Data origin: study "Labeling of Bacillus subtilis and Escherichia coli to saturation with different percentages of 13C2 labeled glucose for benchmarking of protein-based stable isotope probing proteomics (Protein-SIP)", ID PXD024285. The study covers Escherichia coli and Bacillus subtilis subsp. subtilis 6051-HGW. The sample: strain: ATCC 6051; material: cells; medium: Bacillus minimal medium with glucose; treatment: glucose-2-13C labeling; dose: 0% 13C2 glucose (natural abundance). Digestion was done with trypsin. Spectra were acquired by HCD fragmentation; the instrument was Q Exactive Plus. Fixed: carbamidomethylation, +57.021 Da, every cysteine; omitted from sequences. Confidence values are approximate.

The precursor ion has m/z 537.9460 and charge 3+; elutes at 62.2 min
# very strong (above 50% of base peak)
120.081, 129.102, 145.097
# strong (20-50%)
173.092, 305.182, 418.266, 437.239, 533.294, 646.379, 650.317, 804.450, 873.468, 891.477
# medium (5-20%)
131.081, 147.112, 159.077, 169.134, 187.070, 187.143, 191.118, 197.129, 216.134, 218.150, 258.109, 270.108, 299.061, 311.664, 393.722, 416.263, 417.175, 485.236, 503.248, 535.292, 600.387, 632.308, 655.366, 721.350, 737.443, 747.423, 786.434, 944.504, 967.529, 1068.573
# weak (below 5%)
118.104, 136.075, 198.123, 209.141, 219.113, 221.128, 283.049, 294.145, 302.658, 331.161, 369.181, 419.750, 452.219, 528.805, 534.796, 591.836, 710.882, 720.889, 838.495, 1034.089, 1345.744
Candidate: SKDATFASGTLDLSAK [99%]
PTMs: none; Elemental formula: C69H114N18O26; Bonds covered: 13 of 15; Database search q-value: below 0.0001; Protein's organism: Bacillus subtilis; Order not fixed by the main ion series: S1-K2, A4-T5
Annotation:
  120.081 F immonium
  129.102 y1-H2O
  131.081 AS-CO internal
  145.097 AT-CO internal
  147.112 y1
  159.077 AS internal
  173.092 AT internal
  187.070 DA internal
  191.118 FA-CO internal
  198.123 b2-H2O
  216.134 b2
  218.150 y2
  219.113 FA internal
  305.182 y3
  331.161 b3
  393.722 y8-H2O++
  418.266 y4
  437.239 y9-H2O++
  485.236 b5-H2O
  503.248 b5
  533.294 y5
  632.308 b6-H2O
  646.379 y6
  650.317 b6
  721.350 b7
  747.423 y7
  786.434 y8-H2O
  804.450 y8
  873.468 y9-H2O
  891.477 y9
  944.504 y10-H2O